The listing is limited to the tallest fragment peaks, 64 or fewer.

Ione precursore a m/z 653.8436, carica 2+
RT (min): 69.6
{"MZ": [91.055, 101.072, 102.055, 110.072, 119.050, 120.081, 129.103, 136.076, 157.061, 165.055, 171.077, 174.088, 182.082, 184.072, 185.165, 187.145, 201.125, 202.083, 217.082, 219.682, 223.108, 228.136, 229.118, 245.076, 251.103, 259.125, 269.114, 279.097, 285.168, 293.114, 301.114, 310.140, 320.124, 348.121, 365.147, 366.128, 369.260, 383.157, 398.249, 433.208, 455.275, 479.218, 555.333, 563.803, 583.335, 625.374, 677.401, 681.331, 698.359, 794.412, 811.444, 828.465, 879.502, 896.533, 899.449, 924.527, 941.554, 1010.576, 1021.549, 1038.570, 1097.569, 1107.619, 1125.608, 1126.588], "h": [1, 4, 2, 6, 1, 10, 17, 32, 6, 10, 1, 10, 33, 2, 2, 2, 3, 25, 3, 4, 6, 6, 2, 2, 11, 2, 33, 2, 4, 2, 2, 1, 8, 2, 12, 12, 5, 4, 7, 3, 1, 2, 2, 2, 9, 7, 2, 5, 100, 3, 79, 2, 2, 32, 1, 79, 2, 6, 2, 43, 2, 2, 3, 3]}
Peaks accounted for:
m/z 101.072: immonium Q
m/z 136.076: immonium Y
m/z 174.088: int NS-CO
m/z 182.082: y1
m/z 184.072: int NS-H2O
m/z 201.125: int DL-CO
m/z 202.083: int NS
m/z 228.136: int LN
m/z 229.118: int DL
m/z 251.103: y2-H2O
m/z 269.114: y2
m/z 285.168: b2
m/z 301.114: int GQD
m/z 365.147: y3-H2O
m/z 366.128: y3-NH3
m/z 383.157: y3
m/z 398.249: b3
m/z 455.275: b4
m/z 479.218: y4-NH3
m/z 555.333: a5
m/z 583.335: b5
m/z 681.331: b6-NH3
m/z 698.359: b6
m/z 794.412: b7-NH3
m/z 811.444: b7
m/z 896.533: a8
m/z 924.527: b8
m/z 1010.576: a9
m/z 1021.549: b9-NH3
m/z 1038.570: b9
m/z 1125.608: b10
Top hit: RQLGQDLLNSY (near certain)
PTMs: none | Share of listed intensity explained: 82% | Cleavages seen: 9 of 10 | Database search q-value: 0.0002 | Measured neutral mass: 1305.673 Da | Residues whose order the peaks leave open: R1-Q2

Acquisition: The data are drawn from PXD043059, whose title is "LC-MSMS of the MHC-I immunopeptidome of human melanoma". Sample source (organism): Homo sapiens. Recorded for this sample: extract: MHC class I immunoprecipitated peptides. The peptides were not produced by a protease digestion step. MS used: orbitrap.